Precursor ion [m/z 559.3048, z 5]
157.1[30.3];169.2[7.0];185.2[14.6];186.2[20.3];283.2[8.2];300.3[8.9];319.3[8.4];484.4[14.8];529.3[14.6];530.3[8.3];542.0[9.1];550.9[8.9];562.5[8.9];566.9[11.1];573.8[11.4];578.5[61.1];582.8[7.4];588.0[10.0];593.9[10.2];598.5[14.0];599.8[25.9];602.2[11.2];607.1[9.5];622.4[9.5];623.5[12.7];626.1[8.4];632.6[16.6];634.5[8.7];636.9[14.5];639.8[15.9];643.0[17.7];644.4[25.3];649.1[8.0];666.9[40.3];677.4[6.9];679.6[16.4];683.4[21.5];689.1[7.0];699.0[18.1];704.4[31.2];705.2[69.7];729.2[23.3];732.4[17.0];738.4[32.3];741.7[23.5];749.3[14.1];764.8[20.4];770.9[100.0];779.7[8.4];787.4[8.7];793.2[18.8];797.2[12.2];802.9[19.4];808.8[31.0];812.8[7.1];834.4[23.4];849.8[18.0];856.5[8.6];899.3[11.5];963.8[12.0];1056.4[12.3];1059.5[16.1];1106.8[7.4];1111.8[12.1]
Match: ALGQNPTNAEVLKVLGKPKPEEM(ox)NAK
How sure: secure, 99%
Modified residues: oxidation on M23 | Formula: C121H206N34O39S | Theoretical neutral mass: 2791.4902 Da | Mass error: -0.9 ppm | Share of listed intensity explained: 32% | Backbone bonds with an ion: 12 of 25 | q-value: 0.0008 | Protein match: Calglandulin (MYL4, A0A6J0U2I0) | Taxon: Pogona vitticeps | Neutral mass: 2791.488 Da
Labelled peaks: 157.1: a2+ | 185.2: b2+ | 484.4: b5+ | 529.3: y14+++ | 566.9: y15+++ | 599.8: y16+++ | 679.6: y12++ | 704.4: y19+++ | 729.2: y13++ or b21+++ | 738.4: y20+++ | 793.2: y14++ | 808.8: y22+++ | 834.4: y7+ | 849.8: y15++ | 899.3: y16++ | 963.8: y17++ | 1056.4: y19++ | 1059.5: y9+ | 1106.8: y20++

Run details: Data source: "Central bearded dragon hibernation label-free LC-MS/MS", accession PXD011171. This one is from Pogona vitticeps. Protease: trypsin. Source instrument: Orbitrap Fusion Lumos. Fragments were measured at unit resolution, so match them within 0.5 m/z.